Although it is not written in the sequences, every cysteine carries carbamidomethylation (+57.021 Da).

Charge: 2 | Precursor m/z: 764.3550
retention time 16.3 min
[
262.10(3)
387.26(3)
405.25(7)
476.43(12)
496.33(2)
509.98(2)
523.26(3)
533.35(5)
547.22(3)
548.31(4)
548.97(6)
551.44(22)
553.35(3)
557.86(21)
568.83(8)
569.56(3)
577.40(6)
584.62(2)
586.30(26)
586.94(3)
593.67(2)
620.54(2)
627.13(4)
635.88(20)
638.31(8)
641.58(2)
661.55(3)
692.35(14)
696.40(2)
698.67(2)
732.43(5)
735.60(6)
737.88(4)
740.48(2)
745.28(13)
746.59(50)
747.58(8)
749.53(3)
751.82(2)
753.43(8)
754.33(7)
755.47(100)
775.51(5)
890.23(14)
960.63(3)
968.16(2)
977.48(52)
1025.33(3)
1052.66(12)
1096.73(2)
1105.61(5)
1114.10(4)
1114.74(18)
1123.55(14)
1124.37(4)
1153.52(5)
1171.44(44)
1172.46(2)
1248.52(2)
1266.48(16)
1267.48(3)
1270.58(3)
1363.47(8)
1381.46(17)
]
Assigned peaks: 262.10: y2, 405.25: y3, 476.43: y4, 547.22: y5, 661.55: y6, 775.51: y7, 890.23: y8, 977.48: y9, 1114.74: y10, 557.86: y10^2, 1171.44: y11, 586.30: y11^2, 1270.58: y12, 635.88: y12^2, 692.35: y13^2, 551.44: b6, 638.31: b7, 753.43: b8, 1052.66: b11, 1123.55: b12, 1266.48: b13, 1381.46: b14, 387.26: y3-H2O, 1153.52: y11-H2O, 533.35: b6-H2O, 1105.61: b12-H2O, 1248.52: b13-H2O, 523.26: a6, 755.47: parent-H2O^2, 1124.37: b12 13C, 1172.46: y11 13C, 1267.48: b13 13C
Peptide call: GSLVGHSDNNAAE(+14.02)DK [fairly confident, 90%]
Modified residues: methylation on E13 | Error: -0.4 ppm | Matched intensity: 73% | Bond coverage: 13 of 14 | Precursor neutral mass: 1526.695 Da | Order not fixed by the main ion series: G1-S2

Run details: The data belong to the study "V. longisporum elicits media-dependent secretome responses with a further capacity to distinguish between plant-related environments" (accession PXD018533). Source organism: Verticillium longisporum. Experimental condition: strain: Vl43; material: culture supernatant (exoproteome); medium: simulated xylem medium; time: 4 days in test medium after 4 days pre-culture. The proteins were cleaved with trypsin. Fragmentation by CID; spectra measured on LTQ Orbitrap Velos. Low-resolution MS/MS; allow 0.5 m/z on fragment masses.